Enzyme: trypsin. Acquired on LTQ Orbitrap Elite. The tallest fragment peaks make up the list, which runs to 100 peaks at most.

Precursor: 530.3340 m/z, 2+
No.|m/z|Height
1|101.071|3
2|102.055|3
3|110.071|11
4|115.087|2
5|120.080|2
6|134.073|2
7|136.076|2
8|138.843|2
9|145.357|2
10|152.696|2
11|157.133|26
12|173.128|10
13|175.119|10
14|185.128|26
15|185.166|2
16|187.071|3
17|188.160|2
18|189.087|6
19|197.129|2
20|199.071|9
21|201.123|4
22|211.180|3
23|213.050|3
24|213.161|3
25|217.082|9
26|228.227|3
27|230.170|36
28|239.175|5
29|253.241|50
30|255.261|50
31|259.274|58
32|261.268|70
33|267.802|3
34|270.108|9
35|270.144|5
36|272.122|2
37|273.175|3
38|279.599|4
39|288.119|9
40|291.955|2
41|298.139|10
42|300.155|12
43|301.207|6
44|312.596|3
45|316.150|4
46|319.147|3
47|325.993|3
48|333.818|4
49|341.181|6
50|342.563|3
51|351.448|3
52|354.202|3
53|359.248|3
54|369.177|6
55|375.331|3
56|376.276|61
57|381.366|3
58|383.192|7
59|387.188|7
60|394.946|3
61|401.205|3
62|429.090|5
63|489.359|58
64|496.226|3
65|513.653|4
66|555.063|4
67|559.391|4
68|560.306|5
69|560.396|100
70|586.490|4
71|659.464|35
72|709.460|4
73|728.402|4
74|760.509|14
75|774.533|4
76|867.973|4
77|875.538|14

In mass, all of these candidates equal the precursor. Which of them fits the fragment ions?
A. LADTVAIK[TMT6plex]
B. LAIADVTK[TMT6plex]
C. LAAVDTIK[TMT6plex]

Chosen: A (LADTVAIK[TMT6plex]).

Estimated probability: 0.99
Peak annotations: y1 (376.28) | y2 (489.36) | y3 (560.40) | y4 (659.46) | y5 (760.51) | y6 (875.54) | b2 (185.13) | b3 (300.16) | b4 (401.21) | y1-NH3 (359.25) | b4-H2O (383.19) | a2 (157.13) | internal-TV-CO (173.13) | internal-AD (187.07) | internal-DT-CO (189.09) | internal-DT-H2O (199.07) | internal-TV (201.12) | internal-DT (217.08) | internal-ADT-H2O (270.11) | internal-ADT (288.12) | internal-DTV-H2O (298.14) | internal-DTV (316.15) | internal-ADTV (387.19) | intact tag (230.17)